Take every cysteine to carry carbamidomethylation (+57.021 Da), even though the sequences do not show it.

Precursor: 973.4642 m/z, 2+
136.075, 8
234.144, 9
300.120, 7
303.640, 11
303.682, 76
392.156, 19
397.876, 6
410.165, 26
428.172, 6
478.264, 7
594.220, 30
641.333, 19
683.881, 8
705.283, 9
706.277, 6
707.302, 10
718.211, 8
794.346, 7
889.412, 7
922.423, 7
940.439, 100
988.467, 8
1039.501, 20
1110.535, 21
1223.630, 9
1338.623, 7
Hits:
#1 QGGTTYDIAVPSDYMISK [90%]
Modified residues: none
Cleavages seen: 7 of 17
Protein: ABC transporter substrate-binding protein (IGS65_003335, A0AAX1K506)
Observed mass: 1944.914 Da
Fragment ions: y8 = 940.439 | internal PSDYM = 594.220 | y10 = 1110.535 | y9 = 1039.501 | y5 = 641.333 | internal PSDYMI = 707.302 | b7-H2O = 705.283 | y2 = 234.144 | y11 = 1223.630 | Imm-Y = 136.075 | b10-H2O = 988.467 | y4 = 478.264 | y8-H2O = 922.423 | b9-H2O = 889.412 | b7-NH3 = 706.277 | b5-NH3 = 428.172

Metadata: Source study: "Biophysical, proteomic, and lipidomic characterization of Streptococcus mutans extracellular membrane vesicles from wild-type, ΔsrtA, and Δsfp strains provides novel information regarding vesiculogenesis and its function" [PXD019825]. The sample was sourced from Streptococcus mutans serotype C. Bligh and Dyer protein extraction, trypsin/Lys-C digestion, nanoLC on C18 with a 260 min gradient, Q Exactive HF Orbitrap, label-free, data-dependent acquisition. Recorded for this sample: material: cytoplasmic membrane; medium: Terleckyj defined medium; genotype: wild type. Enzymatic digestion was performed using trypsin. MS used: Q Exactive HF.